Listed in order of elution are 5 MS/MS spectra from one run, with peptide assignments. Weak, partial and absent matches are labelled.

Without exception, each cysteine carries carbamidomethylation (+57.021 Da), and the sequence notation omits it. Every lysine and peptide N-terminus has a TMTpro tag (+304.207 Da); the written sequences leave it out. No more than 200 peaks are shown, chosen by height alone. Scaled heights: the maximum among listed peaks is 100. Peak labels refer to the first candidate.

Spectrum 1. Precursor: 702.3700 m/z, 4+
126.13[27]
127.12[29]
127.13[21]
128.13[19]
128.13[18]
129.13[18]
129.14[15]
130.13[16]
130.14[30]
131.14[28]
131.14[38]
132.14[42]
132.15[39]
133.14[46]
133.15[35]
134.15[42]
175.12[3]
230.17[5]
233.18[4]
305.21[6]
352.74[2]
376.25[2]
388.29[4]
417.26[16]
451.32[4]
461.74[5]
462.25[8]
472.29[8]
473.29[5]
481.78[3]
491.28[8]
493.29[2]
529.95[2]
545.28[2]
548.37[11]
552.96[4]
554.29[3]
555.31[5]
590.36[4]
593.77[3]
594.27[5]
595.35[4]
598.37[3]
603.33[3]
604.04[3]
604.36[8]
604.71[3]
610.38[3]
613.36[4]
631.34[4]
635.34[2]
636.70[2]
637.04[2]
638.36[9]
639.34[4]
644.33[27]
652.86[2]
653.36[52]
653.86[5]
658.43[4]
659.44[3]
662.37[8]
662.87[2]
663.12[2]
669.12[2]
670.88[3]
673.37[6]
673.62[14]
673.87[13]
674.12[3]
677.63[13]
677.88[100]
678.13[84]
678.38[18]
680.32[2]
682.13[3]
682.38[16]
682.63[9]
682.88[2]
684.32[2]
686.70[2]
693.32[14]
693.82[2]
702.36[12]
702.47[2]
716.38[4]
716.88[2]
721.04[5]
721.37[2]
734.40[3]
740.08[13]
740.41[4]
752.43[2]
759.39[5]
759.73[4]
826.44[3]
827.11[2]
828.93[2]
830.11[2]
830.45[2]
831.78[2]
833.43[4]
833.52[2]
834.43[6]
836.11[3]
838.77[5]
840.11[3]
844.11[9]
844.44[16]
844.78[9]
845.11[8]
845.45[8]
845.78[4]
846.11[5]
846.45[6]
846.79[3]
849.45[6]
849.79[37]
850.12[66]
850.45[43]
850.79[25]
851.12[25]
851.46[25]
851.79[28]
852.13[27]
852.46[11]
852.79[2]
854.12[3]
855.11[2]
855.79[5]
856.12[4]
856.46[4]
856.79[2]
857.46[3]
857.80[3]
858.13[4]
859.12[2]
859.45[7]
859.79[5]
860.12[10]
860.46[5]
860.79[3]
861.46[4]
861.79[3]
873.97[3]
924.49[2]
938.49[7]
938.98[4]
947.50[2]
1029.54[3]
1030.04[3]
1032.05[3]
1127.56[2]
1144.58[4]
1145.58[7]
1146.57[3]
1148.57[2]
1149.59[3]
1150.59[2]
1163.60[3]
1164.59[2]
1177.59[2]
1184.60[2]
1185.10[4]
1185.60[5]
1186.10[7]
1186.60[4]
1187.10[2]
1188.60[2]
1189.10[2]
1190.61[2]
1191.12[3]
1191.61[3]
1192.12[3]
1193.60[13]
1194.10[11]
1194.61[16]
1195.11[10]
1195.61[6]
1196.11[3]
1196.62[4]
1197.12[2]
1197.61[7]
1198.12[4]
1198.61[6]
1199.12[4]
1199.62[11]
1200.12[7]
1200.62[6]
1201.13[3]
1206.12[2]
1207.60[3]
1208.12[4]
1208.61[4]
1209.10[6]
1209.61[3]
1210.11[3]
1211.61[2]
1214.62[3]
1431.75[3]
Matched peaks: 126.13: reporter, 127.12: reporter, 127.13: reporter, 128.13: reporter, 128.13: reporter, 129.13: reporter, 129.14: reporter, 130.13: reporter, 130.14: reporter, 131.14: reporter, 131.14: reporter, 132.14: reporter, 132.15: reporter, 133.14: reporter, 133.15: reporter, 134.15: reporter, 305.21: tag ion, 352.74: y3^2, 376.25: b1, 417.26: y4^2, 451.32: y1, 481.78: y5^2, 491.28: b2, 529.95: y10^3, 548.37: y2, 603.33: y7^2, 677.88: prec-H3PO4^4, 678.13: prec-H3PO4^4 iso1, 678.38: prec-H3PO4^4 iso2, 716.38: y9^2, 716.88: y9^2 iso1, 752.43: b8-H3PO4^2, 828.93: y11-H3PO4^2, 833.52: y4, 873.97: b10-H3PO4^2, 938.49: b11-H3PO4^2, 938.98: b11-H3PO4^2 iso1, 1149.59: y13-H2O^2, 1207.60: y14-NH3^2, 1431.75: y9
Top candidate: ADKES[Phospho]RPENEEERPK
Estimated probability: 99%
Runners-up: none
PTMs: phosphorylation on S5 | Bonds covered: 10 of 14 | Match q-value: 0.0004

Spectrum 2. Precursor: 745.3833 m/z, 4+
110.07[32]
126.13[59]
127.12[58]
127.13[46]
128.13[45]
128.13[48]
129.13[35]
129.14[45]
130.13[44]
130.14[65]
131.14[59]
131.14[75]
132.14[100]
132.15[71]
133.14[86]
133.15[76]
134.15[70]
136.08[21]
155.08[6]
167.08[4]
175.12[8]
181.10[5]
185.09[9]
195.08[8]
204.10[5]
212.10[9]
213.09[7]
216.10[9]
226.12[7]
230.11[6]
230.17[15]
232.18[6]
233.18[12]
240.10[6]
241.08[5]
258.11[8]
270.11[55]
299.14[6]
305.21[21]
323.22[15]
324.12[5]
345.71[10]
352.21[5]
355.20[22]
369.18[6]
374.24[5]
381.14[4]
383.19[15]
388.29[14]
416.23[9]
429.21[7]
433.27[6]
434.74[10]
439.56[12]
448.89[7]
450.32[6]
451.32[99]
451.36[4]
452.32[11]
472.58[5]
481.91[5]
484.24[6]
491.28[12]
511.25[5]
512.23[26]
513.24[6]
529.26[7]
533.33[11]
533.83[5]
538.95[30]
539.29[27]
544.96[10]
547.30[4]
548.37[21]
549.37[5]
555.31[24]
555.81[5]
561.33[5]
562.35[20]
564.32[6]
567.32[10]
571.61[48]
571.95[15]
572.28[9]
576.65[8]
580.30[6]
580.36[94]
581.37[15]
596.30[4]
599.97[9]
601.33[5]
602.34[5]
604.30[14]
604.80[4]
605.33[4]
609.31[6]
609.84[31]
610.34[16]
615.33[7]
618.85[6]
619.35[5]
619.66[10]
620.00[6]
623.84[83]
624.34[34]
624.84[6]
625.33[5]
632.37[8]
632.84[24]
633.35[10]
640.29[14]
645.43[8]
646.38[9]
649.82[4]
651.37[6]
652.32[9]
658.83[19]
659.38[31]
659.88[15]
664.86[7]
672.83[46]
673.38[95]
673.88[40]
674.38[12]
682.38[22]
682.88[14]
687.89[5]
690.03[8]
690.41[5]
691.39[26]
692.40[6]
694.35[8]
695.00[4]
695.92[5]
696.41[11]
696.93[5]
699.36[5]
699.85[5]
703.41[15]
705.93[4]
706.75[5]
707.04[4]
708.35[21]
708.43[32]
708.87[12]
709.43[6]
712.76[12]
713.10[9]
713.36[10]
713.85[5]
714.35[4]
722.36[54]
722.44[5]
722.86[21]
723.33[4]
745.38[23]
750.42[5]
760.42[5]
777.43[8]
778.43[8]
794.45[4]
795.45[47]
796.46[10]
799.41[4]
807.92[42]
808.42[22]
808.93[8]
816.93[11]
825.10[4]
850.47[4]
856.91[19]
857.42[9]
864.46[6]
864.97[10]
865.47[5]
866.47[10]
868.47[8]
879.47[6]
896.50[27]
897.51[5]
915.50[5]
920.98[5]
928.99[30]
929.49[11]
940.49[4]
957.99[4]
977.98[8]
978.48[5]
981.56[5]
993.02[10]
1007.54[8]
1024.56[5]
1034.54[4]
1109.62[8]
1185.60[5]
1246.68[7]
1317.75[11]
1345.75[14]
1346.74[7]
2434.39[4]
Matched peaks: 110.07: immonium H, 126.13: reporter, 127.12: reporter, 127.13: reporter, 128.13: reporter, 128.13: reporter, 129.13: reporter, 129.14: reporter, 130.13: reporter, 130.14: reporter, 131.14: reporter, 131.14: reporter, 132.14: reporter, 132.15: reporter, 133.14: reporter, 133.15: reporter, 134.15: reporter, 155.08: PG internal, 212.10: QT-H2O internal, 216.10: SQ internal, 230.11: QT internal, 240.10: EQ-H2O internal, 258.11: EQ internal, 270.11: PGD internal, 305.21: tag ion, 345.71: y3-H2O^2, 369.18: VPGD internal, 383.19: PGDI internal, 434.74: b5-H3PO4^2, 448.89: b8^3, 451.32: y1, 452.32: y1 iso1, 481.91: b9^3, 491.28: b6-H3PO4^2, 512.23: PGDIE internal, 513.24: PGDIE internal iso1, 555.31: b7-H3PO4^2, 555.81: b7-H3PO4^2 iso1, 562.35: y2-H2O, 571.61: b12^3, 571.95: b12^3 iso1, 572.28: b12^3 iso2, 580.36: y2, 581.37: y2 iso1, 604.30: b7^2, 604.80: b7^2 iso1, 609.31: b13^3, 623.84: b8-H3PO4^2, 624.34: b8-H3PO4^2 iso1, 624.84: b8-H3PO4^2 iso2, 625.33: y8-NH3^2, 640.29: PGDIEQ internal, 652.32: b14^3, 672.83: b8^2, 673.38: b9-H3PO4^2, 673.88: b9-H3PO4^2 iso1, 674.38: b9-H3PO4^2 iso2, 690.41: y3-H2O, 691.39: y3-NH3, 692.40: y3-NH3 iso1, 695.00: b15^3, 713.36: b9-H2O^2, 713.85: b9-H2O^2 iso1, 714.35: b9-H2O^2 iso2, 722.36: b9^2, 722.86: b9^2 iso1, 745.38: prec^4, 778.43: y4-NH3, 795.45: y4, 796.46: y4 iso1, 807.92: b12-H3PO4^2, 808.42: b12-H3PO4^2 iso1, 808.93: b12-H3PO4^2 iso2, 856.91: b12^2, 857.42: b12^2 iso1, 864.46: b13-H3PO4^2, 864.97: b13-H3PO4^2 iso1, 865.47: b13-H3PO4^2 iso2, 868.47: b5-H3PO4, 879.47: y5-NH3, 896.50: y5, 897.51: y5 iso1, 928.99: b14-H3PO4^2, 929.49: b14-H3PO4^2 iso1, 977.98: b14^2, 978.48: b14^2 iso1, 981.56: b6-H3PO4, 993.02: b15-H3PO4^2, 1007.54: y6-NH3, 1024.56: y6, 1109.62: b7-H3PO4, 1246.68: b8-H3PO4, 1345.75: b9-H3PO4, 1346.74: b9-H3PO4 iso1
Top candidate: SNRHS[Phospho]IQHVPGDIEQTSQEK
Estimated probability: 60%
Runners-up: S[Phospho]NRHSIQHVPGDIEQTSQEK, 40%
The doubt is over which residue is modified.

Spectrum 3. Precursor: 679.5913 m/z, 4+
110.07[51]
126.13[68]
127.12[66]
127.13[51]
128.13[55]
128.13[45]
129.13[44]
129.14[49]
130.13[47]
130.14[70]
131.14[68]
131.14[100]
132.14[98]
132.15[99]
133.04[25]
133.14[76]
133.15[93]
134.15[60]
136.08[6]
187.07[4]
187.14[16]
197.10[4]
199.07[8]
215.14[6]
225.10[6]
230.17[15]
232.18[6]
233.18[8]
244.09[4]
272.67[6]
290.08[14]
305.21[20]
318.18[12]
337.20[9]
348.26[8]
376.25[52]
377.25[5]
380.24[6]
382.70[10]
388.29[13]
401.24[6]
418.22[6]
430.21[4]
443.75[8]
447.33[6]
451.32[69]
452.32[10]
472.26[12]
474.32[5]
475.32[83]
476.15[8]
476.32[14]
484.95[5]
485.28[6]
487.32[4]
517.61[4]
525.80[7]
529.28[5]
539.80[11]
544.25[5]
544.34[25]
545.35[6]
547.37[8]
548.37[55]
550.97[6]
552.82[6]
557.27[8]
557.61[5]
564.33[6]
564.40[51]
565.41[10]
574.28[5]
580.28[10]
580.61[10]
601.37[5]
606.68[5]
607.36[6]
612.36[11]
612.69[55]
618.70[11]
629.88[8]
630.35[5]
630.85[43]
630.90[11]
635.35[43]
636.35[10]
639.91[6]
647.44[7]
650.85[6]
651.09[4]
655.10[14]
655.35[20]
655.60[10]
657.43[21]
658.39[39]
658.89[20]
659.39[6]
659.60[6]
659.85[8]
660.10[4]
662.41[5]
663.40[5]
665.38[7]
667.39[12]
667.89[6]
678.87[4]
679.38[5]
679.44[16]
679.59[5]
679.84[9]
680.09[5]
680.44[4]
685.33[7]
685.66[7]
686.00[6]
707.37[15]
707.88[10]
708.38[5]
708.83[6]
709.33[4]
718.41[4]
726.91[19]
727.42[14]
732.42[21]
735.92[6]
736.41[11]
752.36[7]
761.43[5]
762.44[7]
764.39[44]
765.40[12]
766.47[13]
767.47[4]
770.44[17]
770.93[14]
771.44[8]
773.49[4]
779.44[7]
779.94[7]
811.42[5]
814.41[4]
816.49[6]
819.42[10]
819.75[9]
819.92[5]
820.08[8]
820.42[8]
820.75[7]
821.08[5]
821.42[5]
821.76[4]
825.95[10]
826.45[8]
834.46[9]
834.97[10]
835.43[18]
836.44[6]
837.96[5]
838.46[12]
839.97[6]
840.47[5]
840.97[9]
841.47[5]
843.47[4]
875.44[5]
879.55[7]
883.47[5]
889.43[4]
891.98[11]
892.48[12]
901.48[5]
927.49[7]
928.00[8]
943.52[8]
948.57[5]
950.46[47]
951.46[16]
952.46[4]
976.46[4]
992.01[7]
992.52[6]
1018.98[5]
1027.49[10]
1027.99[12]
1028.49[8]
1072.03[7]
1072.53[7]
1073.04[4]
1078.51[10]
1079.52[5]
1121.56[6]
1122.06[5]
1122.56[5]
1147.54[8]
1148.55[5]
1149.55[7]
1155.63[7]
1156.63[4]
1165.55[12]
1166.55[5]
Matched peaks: 110.07: immonium H, 126.13: reporter, 127.12: reporter, 127.13: reporter, 128.13: reporter, 128.13: reporter, 129.13: reporter, 129.14: reporter, 130.13: reporter, 130.14: reporter, 131.14: reporter, 131.14: reporter, 132.14: reporter, 132.15: reporter, 133.04: immonium C(cam), 133.14: reporter, 133.15: reporter, 134.15: reporter, 187.07: AD internal, 197.10: SH-CO internal, 225.10: SH internal, 244.09: DQ internal, 290.08: CE internal, 305.21: tag ion, 348.26: a1, 376.25: b1, 377.25: b1 iso1, 447.33: a2, 451.32: y1, 452.32: y1 iso1, 475.32: b2, 476.15: CEAD internal, 476.32: b2 iso1, 517.61: y11^3, 557.27: b13^3, 557.61: b13^3 iso1, 564.40: y2, 565.41: y2 iso1, 601.37: y8-H3PO4^2, 607.36: a3, 629.88: y9-H3PO4^2, 635.35: b3, 636.35: b3 iso1, 655.10: prec-H3PO4^4, 655.35: prec-H3PO4^4 iso1, 655.60: prec-H3PO4^4 iso2, 658.39: y10-H3PO4^2, 658.89: y10-H3PO4^2 iso1, 659.39: y10-H3PO4^2 iso2, 679.59: prec^4, 679.84: prec^4 iso1, 680.09: prec^4 iso2, 707.37: y10^2, 707.88: y10^2 iso1, 708.38: y10^2 iso2, 708.83: b11^2, 709.33: b11^2 iso1, 726.91: y11-H3PO4^2, 727.42: y11-H3PO4^2 iso1, 764.39: b4, 765.40: b4 iso1, 766.47: y4, 767.47: y4 iso1, 770.44: y12-H3PO4^2, 770.93: y12-H3PO4^2 iso1, 771.44: y12-H3PO4^2 iso2, 819.42: y12^2, 819.92: y12^2 iso1, 820.42: y12^2 iso2, 834.46: y13-H3PO4^2, 834.97: y13-H3PO4^2 iso1, 835.43: b5, 836.44: b5 iso1, 879.55: y5, 891.98: y14-H3PO4^2, 892.48: y14-H3PO4^2 iso1, 927.49: y15-H3PO4^2, 928.00: y15-H3PO4^2 iso1, 948.57: y6-H3PO4, 950.46: b6, 951.46: b6 iso1, 952.46: b6 iso2, 992.01: y16-H3PO4^2, 992.52: y16-H3PO4^2 iso1, 1027.49: b17-H3PO4^2, 1027.99: b17-H3PO4^2 iso1, 1028.49: b17-H3PO4^2 iso2, 1072.03: y17-H3PO4^2, 1072.53: y17-H3PO4^2 iso1, 1073.04: y17-H3PO4^2 iso2, 1078.51: b7, 1121.56: y18-H3PO4^2, 1122.06: y18-H3PO4^2 iso1, 1122.56: y18-H3PO4^2 iso2, 1147.54: b8-H2O, 1148.55: b8-H2O iso1, 1149.55: b8-H2O iso2, 1165.55: b8, 1166.55: b8 iso1
Top candidate: AVCEADQSHGGPRS[Phospho]LSDIK
Estimated probability: 98%
Runners-up: none
PTMs: phosphorylation on S14 | Bonds covered: 15 of 18 | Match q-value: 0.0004

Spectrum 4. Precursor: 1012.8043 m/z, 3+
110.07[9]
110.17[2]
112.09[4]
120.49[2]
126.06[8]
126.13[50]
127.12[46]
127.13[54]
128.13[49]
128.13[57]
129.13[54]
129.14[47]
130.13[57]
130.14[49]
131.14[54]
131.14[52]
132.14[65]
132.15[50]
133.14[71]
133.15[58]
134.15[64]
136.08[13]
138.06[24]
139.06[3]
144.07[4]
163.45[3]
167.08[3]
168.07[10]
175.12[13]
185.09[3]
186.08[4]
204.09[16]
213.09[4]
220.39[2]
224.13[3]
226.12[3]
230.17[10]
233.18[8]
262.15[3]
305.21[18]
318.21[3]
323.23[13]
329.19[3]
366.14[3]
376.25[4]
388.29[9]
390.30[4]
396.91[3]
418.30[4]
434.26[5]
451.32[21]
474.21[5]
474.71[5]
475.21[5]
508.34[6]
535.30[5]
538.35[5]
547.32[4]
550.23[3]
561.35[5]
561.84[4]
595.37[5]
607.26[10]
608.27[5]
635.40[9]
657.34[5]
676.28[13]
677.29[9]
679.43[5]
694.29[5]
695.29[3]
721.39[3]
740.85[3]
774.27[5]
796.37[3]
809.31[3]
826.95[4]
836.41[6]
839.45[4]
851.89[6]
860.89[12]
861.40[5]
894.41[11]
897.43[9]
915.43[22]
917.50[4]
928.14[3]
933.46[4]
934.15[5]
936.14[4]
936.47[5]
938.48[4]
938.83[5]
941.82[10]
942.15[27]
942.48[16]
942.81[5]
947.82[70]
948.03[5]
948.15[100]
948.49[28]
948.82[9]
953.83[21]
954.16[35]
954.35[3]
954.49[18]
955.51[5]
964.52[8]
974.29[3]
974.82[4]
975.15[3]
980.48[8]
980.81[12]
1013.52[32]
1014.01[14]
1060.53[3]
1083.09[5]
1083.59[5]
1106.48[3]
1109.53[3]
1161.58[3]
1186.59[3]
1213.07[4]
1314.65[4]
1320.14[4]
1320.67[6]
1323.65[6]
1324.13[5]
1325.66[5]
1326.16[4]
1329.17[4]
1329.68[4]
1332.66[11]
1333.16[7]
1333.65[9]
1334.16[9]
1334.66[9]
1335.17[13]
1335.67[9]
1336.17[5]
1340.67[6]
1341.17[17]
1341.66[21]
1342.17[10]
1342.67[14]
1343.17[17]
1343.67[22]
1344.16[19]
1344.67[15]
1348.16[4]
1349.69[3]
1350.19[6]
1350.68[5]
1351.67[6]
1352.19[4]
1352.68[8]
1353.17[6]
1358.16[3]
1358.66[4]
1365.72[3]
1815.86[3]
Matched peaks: 112.09: immonium R-NH3, 126.13: reporter, 127.12: reporter, 127.13: reporter, 128.13: reporter, 128.13: reporter, 129.13: reporter, 129.14: reporter, 130.13: reporter, 130.14: reporter, 131.14: reporter, 131.14: reporter, 132.14: reporter, 132.15: reporter, 133.14: reporter, 133.15: reporter, 134.15: reporter, 175.12: y1, 262.15: y2, 305.21: tag ion, 390.30: a1, 418.30: b1, 474.21: y8-H3PO4^2, 474.71: y8-H3PO4^2 iso1, 550.23: y4, 561.35: b5-H3PO4^2, 561.84: b5-H3PO4^2 iso1, 607.26: y5, 608.27: y5 iso1, 676.28: y6-H3PO4, 677.29: y6-H3PO4 iso1, 1083.09: b14-H3PO4^2, 1083.59: b14-H3PO4^2 iso1
Top candidate: LSKS[Phospho]DEQLSSLDRDS[Phospho]GQCSR
Estimated probability: 40%
Runners-up: LS[Phospho]KSDEQLSSLDRDS[Phospho]GQCSR, 30%
The doubt is over which residue is modified.

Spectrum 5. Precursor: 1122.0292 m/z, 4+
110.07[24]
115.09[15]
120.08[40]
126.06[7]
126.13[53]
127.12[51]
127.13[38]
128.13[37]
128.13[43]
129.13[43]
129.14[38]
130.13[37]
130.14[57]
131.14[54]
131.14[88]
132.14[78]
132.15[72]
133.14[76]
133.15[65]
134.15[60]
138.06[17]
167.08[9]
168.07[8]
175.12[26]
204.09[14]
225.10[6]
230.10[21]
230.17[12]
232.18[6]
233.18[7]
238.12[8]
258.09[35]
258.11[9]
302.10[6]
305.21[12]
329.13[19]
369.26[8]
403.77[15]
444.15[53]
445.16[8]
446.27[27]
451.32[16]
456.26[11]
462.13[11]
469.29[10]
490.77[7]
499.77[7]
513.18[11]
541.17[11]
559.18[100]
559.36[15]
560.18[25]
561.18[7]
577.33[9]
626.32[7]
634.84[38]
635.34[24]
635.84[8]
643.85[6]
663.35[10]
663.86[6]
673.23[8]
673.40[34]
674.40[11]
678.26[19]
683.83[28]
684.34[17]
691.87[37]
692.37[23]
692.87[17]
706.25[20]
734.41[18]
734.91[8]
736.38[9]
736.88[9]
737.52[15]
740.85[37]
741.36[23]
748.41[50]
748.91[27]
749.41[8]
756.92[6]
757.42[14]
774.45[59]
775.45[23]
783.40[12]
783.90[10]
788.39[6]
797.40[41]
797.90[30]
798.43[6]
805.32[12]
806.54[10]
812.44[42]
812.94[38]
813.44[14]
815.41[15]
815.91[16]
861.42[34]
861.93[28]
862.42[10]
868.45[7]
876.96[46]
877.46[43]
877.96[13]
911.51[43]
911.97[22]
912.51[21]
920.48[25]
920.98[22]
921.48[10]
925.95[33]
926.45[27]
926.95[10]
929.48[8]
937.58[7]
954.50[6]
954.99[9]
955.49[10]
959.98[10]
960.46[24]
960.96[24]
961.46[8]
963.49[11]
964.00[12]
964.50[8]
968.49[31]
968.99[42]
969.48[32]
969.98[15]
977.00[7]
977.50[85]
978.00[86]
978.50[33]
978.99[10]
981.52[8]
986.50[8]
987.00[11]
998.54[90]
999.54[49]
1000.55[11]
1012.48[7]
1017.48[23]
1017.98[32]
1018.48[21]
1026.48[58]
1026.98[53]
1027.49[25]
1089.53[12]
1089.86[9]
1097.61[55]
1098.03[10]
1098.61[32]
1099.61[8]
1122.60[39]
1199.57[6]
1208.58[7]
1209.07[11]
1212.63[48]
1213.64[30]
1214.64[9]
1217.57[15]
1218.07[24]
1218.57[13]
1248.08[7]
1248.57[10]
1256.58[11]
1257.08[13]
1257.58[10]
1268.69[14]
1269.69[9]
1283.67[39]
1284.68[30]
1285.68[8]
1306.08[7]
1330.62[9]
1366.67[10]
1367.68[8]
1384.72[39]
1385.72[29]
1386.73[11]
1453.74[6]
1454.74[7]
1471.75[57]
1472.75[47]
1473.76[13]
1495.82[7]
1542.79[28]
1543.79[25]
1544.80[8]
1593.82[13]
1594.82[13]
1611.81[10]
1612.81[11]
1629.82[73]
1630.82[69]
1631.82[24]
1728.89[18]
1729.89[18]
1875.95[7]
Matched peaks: 110.07: immonium H, 120.08: immonium F, 126.13: reporter, 127.12: reporter, 127.13: reporter, 128.13: reporter, 128.13: reporter, 129.13: reporter, 129.14: reporter, 130.13: reporter, 130.14: reporter, 131.14: reporter, 131.14: reporter, 132.14: reporter, 132.15: reporter, 133.14: reporter, 133.15: reporter, 134.15: reporter, 175.12: y1, 225.10: SH internal, 230.10: PC-CO internal, 258.09: PC internal, 258.11: QE internal, 302.10: EDG internal, 305.21: tag ion, 329.13: PCA internal, 369.26: b1^2, 403.77: b2-H3PO4^2, 444.15: PCAD internal, 445.16: PCAD internal iso1, 446.27: y4, 456.26: y8^2, 462.13: CADD internal, 469.29: b3-H3PO4^2, 490.77: y9-H2O^2, 499.77: y9^2, 559.18: PCADD internal, 559.36: y5, 560.18: PCADD internal iso1, 577.33: b5-H3PO4^2, 626.32: b5^2, 634.84: b6-H3PO4^2, 635.34: b6-H3PO4^2 iso1, 635.84: b6-H3PO4^2 iso2, 663.35: b7-H3PO4^2, 663.86: b7-H3PO4^2 iso1, 673.40: y6, 674.40: y6 iso1, 683.83: b6^2, 684.34: b6^2 iso1, 691.87: b8-H3PO4^2, 692.37: b8-H3PO4^2 iso1, 692.87: b8-H3PO4^2 iso2, 706.25: PCADDF internal, 736.38: y14^2, 736.88: y14^2 iso1, 737.52: b1, 740.85: b8^2, 741.36: b8^2 iso1, 748.41: b9-H3PO4^2, 748.91: b9-H3PO4^2 iso1, 749.41: b9-H3PO4^2 iso2, 757.42: y7-NH3, 774.45: y7, 775.45: y7 iso1, 788.39: b9-H2O^2, 797.40: b9^2, 797.90: b9^2 iso1, 806.54: b2-H3PO4, 812.44: b10-H3PO4^2, 812.94: b10-H3PO4^2 iso1, 813.44: b10-H3PO4^2 iso2, 815.41: y16^2, 815.91: y16^2 iso1, 861.42: b10^2, 861.93: b10^2 iso1, 862.42: b10^2 iso2, 876.96: b11-H3PO4^2, 877.46: b11-H3PO4^2 iso1, 877.96: b11-H3PO4^2 iso2, 911.51: y8, 912.51: y8 iso1, 920.48: b12-H3PO4^2, 920.98: b12-H3PO4^2 iso1, 921.48: b12-H3PO4^2 iso2, 925.95: b11^2, 926.45: b11^2 iso1, 926.95: b11^2 iso2, 929.48: y18-H2O^2, 937.58: b3-H3PO4, 960.46: b12-H2O^2, 960.96: b12-H2O^2 iso1, 961.46: b12-H2O^2 iso2, 977.50: b13-H3PO4^2, 978.00: b13-H3PO4^2 iso1, 978.50: b13-H3PO4^2 iso2, 978.99: b13-H3PO4^2 iso3, 998.54: y9, 999.54: y9 iso1, 1000.55: y9 iso2, 1017.48: b13-H2O^2, 1017.98: b13-H2O^2 iso1, 1018.48: b13-H2O^2 iso2, 1026.48: b13^2, 1026.98: b13^2 iso1, 1027.49: b13^2 iso2, 1097.61: y10, 1098.61: y10 iso1, 1099.61: y10 iso2, 1212.63: y11, 1213.64: y11 iso1, 1214.64: y11 iso2, 1217.57: y23^2, 1218.07: y23^2 iso1, 1218.57: y23^2 iso2, 1256.58: b18-H3PO4^2, 1257.08: b18-H3PO4^2 iso1, 1257.58: b18-H3PO4^2 iso2, 1268.69: b6-H3PO4, 1269.69: b6-H3PO4 iso1, 1283.67: y12, 1284.68: y12 iso1, 1285.68: y12 iso2, 1366.67: b6, 1367.68: b6 iso1, 1384.72: y13, 1385.72: y13 iso1, 1386.73: y13 iso2, 1453.74: y14-H2O, 1454.74: y14-H2O iso1, 1471.75: y14, 1472.75: y14 iso1, 1473.76: y14 iso2, 1495.82: b9-H3PO4, 1542.79: y15, 1543.79: y15 iso1, 1544.80: y15 iso2, 1611.81: y16-H2O, 1612.81: y16-H2O iso1, 1629.82: y16, 1630.82: y16 iso1, 1631.82: y16 iso2, 1728.89: y17, 1729.89: y17 iso1, 1875.95: y18
Top candidate: KS[Phospho]MSEDGGLQESNPCADDFVSASTADVSHTNLGTIR
Estimated probability: 98%
Runners-up: none
PTMs: phosphorylation on S2 | Bonds covered: 24 of 35 | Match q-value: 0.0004

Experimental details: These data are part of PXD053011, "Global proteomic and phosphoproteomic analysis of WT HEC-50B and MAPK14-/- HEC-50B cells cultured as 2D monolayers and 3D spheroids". The analysed material came from Homo sapiens. Proteins were cut into peptides with trypsin. Peptides were fragmented with HCD and the spectra were recorded on Orbitrap Exploris 480.